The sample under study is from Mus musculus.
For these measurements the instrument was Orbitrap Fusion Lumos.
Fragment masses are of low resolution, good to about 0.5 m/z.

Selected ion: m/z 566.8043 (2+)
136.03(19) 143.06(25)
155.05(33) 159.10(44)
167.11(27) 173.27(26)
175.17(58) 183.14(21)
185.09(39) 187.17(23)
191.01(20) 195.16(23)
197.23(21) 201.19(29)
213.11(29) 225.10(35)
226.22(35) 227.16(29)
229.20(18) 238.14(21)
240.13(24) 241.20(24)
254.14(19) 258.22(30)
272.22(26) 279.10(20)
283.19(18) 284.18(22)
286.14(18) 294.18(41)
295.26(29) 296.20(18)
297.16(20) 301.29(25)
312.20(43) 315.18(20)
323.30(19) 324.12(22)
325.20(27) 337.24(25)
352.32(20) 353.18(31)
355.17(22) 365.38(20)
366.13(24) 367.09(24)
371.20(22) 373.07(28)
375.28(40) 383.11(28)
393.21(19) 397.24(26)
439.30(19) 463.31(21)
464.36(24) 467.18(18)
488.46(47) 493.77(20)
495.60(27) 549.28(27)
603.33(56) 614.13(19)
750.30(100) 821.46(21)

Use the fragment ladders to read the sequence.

The neutral mass calculated from the precursor m/z 566.8043 and charge 2+ is 1131.594 Da.

We read the y series from the C-terminus, starting from water plus a proton (19.018):
y1 175.17: +156.15 = R
y3 375.28: +200.11 = possibly A + E, or C + P, or L/I + S, or T + V (order not shown)
y4 488.46: +113.18 = L/I
y5 603.33: +114.87 = D
y6 750.30: +146.97 = F
y7 821.46: +71.16 = A
From the end of the y ladder to the whole peptide (MH+): 311.14 = residues left unassigned

Start at 1.007 (a proton) and follow the b series from the N-terminus:
b2 225.10: +224.09 = possibly H + S (order not shown)
b3 312.20: +87.10 = S
b4 383.11: +70.91 = A

Partial sequence: [224.09]SAFDL[200.11]R. Read L as L or I.

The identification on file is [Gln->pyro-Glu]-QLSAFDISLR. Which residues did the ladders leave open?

[Gln->pyro-Glu]-QL accounts for the 224.09 gap (calc. 224.116).
SL accounts for the 200.11 gap (calc. 200.116).
Its calculated mass is 1131.592 Da, and the precursor gives 1131.594.

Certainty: very high
Annotated peaks:
175.17,y1
375.28,y3
488.46,y4
603.33,y5
750.30,y6
821.46,y7
225.10,b2
312.20,b3
383.11,b4
294.18,b3-H2O
366.13,b4-NH3
197.23,a2
284.18,a3
355.17,a4